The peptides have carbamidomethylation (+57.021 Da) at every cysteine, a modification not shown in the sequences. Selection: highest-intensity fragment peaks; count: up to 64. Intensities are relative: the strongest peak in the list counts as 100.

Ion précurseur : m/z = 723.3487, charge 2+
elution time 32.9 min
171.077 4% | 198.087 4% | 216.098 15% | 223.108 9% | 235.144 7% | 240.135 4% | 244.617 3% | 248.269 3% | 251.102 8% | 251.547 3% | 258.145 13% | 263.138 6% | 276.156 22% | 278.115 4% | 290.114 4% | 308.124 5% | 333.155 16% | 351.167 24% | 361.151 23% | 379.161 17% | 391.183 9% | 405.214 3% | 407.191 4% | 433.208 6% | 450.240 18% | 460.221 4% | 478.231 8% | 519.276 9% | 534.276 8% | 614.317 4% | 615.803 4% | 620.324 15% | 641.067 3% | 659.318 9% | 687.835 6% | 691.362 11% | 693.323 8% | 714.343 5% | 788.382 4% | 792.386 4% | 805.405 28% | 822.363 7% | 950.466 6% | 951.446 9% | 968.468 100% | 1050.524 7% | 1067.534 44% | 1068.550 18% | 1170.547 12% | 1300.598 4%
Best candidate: AGSYVYNATKDEK [0.99]
Modifications: none | Elemental formula: C63H96N16O23 | Calculated monoisotopic mass: 1444.6834 Da | Backbone bonds with an ion: 11 of 12 | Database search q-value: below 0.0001 | Species: Aquifex aeolicus | Order taken from the database: E12-K13
Peak assignments:
y2	276.156
y3	391.183
y4	519.276
y5	620.324
y6	691.362
y7	805.405
y8	968.468
y9	1067.534
y9++	534.276
y10++	615.803
y11++	659.318
y12++	687.835
b3	216.098
b4	379.161
b5	478.231
b11	1170.547
y2-H2O	258.145
y7-NH3	788.382
y8-H2O	950.466
y8-NH3	951.446
y9-NH3	1050.524
y11-NH3	1300.598
b3-H2O	198.087
b4-H2O	361.151
b5-H2O	460.221
a4	351.167
precursor-H2O++	714.343
internal-SY-CO	223.108
internal-YV-CO	235.144
internal-SY	251.102
internal-YV	263.138
internal-YN	278.115
internal-GSY-H2O	290.114
internal-GSY	308.124
internal-GSYV	407.191

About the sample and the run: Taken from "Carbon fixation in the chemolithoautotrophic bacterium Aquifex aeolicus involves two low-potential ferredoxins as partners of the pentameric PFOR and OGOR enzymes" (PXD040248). The sample is from Aquifex aeolicus. Sample conditions: strain: VF5; material: cells; medium: SME mineral medium with H2/CO2 and thiosulfate; time: late exponential phase; extract: soluble fraction. enzyme=trypsin. Peptides were fragmented with HCD and the spectra were recorded on Q Exactive.